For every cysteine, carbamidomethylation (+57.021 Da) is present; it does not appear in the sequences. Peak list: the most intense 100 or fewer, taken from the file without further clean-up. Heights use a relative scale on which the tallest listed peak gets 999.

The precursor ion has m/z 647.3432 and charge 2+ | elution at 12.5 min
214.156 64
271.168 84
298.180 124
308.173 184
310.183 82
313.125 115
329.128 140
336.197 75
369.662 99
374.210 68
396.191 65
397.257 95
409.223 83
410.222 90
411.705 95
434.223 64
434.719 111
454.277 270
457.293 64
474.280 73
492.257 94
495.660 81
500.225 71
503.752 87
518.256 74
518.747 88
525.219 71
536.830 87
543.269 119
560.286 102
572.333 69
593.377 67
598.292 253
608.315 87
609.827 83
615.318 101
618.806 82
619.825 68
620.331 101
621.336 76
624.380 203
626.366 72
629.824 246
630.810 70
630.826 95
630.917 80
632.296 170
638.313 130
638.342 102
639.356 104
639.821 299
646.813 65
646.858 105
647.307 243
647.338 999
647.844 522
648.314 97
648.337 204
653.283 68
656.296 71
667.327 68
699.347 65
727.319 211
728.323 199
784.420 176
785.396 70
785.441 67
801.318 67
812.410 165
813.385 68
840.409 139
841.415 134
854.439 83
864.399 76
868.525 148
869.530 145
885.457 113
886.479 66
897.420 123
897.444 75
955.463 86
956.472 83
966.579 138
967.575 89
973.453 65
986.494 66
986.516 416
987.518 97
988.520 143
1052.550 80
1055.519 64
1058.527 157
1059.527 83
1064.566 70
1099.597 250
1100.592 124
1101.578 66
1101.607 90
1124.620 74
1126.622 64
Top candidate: GHLTTCGIGHIK
How sure: 99%
Explained intensity: 41%
Bonds covered: 8 of 11
Precursor neutral mass: 1292.672 Da
Order not fixed by the main ion series: G1-H2, H10-K12
Peak annotations: 308.173 = b3, 397.257 = y3, 409.223 = b4, 411.705 = b8-H2O(2+), 434.223 = y8-H2O(2+), 434.719 = y8-NH3(2+), 454.277 = y4, 492.257 = b5-H2O, 609.827 = y11-H2O(2+), 624.380 = y6, 638.342 = p-H2O(2+), 647.338 = p(2+), 647.844 = p(2+) 13C, 727.319 = b7, 728.323 = b7 13C, 784.420 = y7, 812.410 = a8, 840.409 = b8, 841.415 = b8 13C, 885.457 = y8, 897.420 = b9, 986.516 = y9, 987.518 = y9 13C, 1099.597 = y10, 1100.592 = y10 13C

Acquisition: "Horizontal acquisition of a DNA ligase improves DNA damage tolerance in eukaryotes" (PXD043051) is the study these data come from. Sample source (organism): Adineta vaga. Recorded for this sample: material: whole animal soluble protein extract. Cleaved with trypsin. Spectrometer: timsTOF Pro.